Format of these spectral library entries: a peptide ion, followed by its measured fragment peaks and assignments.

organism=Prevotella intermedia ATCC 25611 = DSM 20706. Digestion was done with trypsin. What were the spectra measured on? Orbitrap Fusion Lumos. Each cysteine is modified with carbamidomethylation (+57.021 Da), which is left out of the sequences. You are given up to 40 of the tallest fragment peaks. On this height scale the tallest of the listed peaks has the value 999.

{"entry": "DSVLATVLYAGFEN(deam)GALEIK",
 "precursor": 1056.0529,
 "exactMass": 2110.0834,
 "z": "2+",
 "mz": [147.113, 178.247, 203.067, 260.197, 268.165, 284.124, 302.135, 353.219, 355.125, 367.234, 371.229, 389.240, 397.207, 415.220, 468.210, 468.247, 484.241, 486.220, 486.258, 502.323, 551.284, 569.293, 597.328, 630.383, 650.353, 668.364, 686.375, 745.410, 781.443, 799.454, 819.350, 874.451, 924.410, 1021.527, 1078.542, 1149.580, 1312.639, 1425.724, 1524.791, 1625.848],
 "ab": [199, 329, 98, 361, 263, 740, 560, 144, 121, 124, 212, 176, 120, 322, 150, 100, 199, 214, 200, 173, 179, 614, 137, 999, 202, 478, 153, 829, 156, 166, 133, 238, 105, 214, 745, 582, 637, 700, 132, 181],
 "annotation": ["y_1+", "", "b_2+", "y_2+", "", "b_3-H2O+", "b_3+", "", "", "", "y_3-H2O+", "y_3+", "b_4-H2O+", "b_4+", "", "b_5-H2O+", "", "", "b_5+", "y_4+", "", "b_6-H2O+", "", "y_6+", "", "b_7-H2O+", "b_7+", "y_7+", "b_8-H2O+", "b_8+", "", "y_8+", "", "y_9+", "y_10+", "y_11+", "y_12+", "y_13+", "y_14+", "y_15+"]}
Confidence: secure, 99%

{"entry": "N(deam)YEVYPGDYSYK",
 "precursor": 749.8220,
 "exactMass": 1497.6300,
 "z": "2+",
 "mz": [120.081, 129.102, 136.076, 147.113, 169.097, 197.128, 201.123, 215.139, 229.118, 233.092, 246.145, 251.103, 270.109, 279.098, 296.197, 354.177, 380.146, 391.198, 397.209, 405.177, 408.141, 433.172, 502.193, 507.209, 517.241, 522.239, 560.272, 585.287, 630.325, 635.322, 732.320, 761.365, 798.385, 829.373, 830.376, 983.464, 992.435, 993.438, 1092.505, 1151.554],
 "ab": [86, 97, 450, 86, 99, 506, 112, 196, 76, 92, 122, 999, 145, 546, 190, 126, 84, 108, 130, 86, 629, 107, 77, 114, 129, 104, 164, 403, 153, 89, 81, 89, 79, 757, 861, 111, 366, 536, 149, 360],
 "annotation": ["", "y_1-H2O+", "immonium Y", "y_1+", "", "", "internal EV-CO", "", "internal EV", "", "", "a_2+", "internal PGD", "b_2+", "", "", "a_3+", "", "y_3+", "", "b_3+", "internal YPGD", "", "b_4+", "", "", "y_4+", "", "", "", "y_6+", "", "", "y_7+", "", "", "y_8+", "", "", ""]}
Confidence: secure, 98%